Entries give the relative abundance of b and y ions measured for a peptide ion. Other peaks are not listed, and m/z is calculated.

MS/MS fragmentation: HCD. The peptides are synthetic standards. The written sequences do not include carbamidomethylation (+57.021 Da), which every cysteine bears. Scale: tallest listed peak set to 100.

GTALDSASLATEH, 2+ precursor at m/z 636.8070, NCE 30
• 156.077; 25 <y1>
• 159.076; 10 <b2>
• 230.114; 25 <b3>
• 285.119; 11 <y2>
• 343.198; 12 <b4>
• 386.167; 30 <y3>
• 457.204; 31 <y4>
• 458.225; 11 <b5>
• 522.254; 1 <y10^2>
• 545.257; 6 <b6>
• 570.288; 17 <y5>
• 616.294; 2 <b7>
• 657.320; 45 <y6>
• 728.357; 30 <y7>
• 815.389; 54 <y8>
• 930.416; 100 <y9>
• 1043.500; 27 <y10>
• 1114.537; 10 <y11>

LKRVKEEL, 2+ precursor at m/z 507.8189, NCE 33
• 132.102; 16 <y1>
• 242.186; 3 <b2>
• 261.145; 2 <y2>
• 313.229; 8 <b5^2>
• 377.750; 20 <b6^2>
• 398.287; 13 <b3>
• 442.272; 100 <b7^2>
• 451.277; 83 <y7^2>
• 497.356; 6 <b4>
• 518.282; 5 <y4>
• 617.350; 4 <y5>
• 625.451; 39 <b5>
• 754.493; 37 <b6>
• 773.452; 19 <y6>
• 883.536; 16 <b7>
• 901.547; 25 <y7>

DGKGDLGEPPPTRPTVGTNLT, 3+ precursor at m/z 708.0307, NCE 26
• 120.066; 13 <y1>
• 233.150; 10 <y2>
• 435.204; 10 <b9^2>
• 586.283; 3 <b6>
• 627.346; 7 <y12^2>
• 643.305; 7 <b7>
• 675.872; 37 <y13^2>
• 759.881; 7 <b15^2>
• 772.347; 57 <b8>
• 809.415; 10 <b16^2>
• 837.926; 7 <b17^2>
• 888.450; 13 <b18^2>
• 945.471; 100 <b19^2>
• 1002.013; 20 <b20^2>

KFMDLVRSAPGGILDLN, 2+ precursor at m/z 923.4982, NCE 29
• 133.061; 7 <y1>
• 246.145; 10 <y2>
• 276.171; 5 <b2>
• 361.172; 3 <y3>
• 474.256; 3 <y4>
• 522.238; 7 <b4>
• 630.332; 14 <b12^2>
• 686.874; 24 <b13^2>
• 734.391; 4 <b6>
• 743.416; 19 <b14^2>
• 798.436; 21 <y8>
• 800.929; 100 <b15^2>
• 857.471; 39 <b16^2>
• 890.492; 4 <b7>
• 1048.561; 34 <b9>
• 1112.606; 4 <y11>
• 1211.674; 3 <y12>
• 1259.656; 3 <b12>
• 1324.758; 3 <y13>
• 1372.741; 6 <b13>
• 1485.825; 5 <b14>

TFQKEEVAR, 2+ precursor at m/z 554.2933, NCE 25
• 175.119; 20 <y1>
• 246.156; 9 <y2>
• 249.123; 49 <b2>
• 345.224; 19 <y3>
• 377.182; 29 <b3>
• 430.235; 93 <y7^2>
• 474.267; 26 <y4>
• 503.769; 52 <y8^2>
• 505.277; 9 <b4>
• 603.310; 86 <y5>
• 634.320; 12 <b5>
• 731.405; 100 <y6>
• 763.362; 7 <b6>
• 859.463; 96 <y7>
• 933.468; 6 <b8>

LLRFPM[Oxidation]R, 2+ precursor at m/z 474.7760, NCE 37
• 175.119; 100 <y1>
• 227.175; 24 <b2>
• 265.676; 3 <b4^2>
• 314.202; 9 <b5^2>
• 361.692; 2 <y5^2>
• 383.277; 50 <b3>
• 419.207; 7 <y3>
• 530.345; 34 <b4>
• 566.276; 12 <y4>
• 627.398; 4 <b5>
• 774.433; 8 <b6>